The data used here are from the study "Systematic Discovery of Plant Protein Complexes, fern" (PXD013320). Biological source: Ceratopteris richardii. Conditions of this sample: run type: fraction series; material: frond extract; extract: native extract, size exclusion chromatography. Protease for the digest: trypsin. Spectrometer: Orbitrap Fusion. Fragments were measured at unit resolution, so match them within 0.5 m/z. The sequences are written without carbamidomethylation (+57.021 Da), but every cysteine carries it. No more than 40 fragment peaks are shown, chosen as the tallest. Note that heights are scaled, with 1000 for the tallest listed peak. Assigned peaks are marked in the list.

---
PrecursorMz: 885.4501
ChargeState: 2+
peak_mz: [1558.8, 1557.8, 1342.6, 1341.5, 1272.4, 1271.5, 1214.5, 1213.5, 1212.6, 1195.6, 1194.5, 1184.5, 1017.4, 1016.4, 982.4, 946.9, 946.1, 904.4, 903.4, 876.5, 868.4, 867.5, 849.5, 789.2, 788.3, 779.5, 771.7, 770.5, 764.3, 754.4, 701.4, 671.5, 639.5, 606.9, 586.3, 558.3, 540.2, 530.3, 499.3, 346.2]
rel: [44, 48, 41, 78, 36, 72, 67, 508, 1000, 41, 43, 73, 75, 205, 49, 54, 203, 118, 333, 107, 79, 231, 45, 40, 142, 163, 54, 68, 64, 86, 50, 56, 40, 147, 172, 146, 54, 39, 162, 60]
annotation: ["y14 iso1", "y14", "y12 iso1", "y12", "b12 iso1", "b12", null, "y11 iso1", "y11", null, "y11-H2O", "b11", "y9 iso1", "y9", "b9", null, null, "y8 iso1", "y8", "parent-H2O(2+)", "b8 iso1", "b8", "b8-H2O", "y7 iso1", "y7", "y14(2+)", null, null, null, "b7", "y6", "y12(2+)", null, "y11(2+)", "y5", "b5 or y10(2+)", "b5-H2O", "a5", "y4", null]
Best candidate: LVSEEPVIDSDSPNLR
Confidence in the match: 0.99
Close rivals: none
Modified residues: none
Molecular formula: C75H124N20O29
Theoretical neutral mass: 1768.8843 Da
Error: +0.8 ppm
Intensity explained: 87%
Bonds covered: 9 of 15
Measured neutral mass: 1768.886 Da
Residues the ladder does not order: L1-V2, S3-E4, P6-V7, P13-R16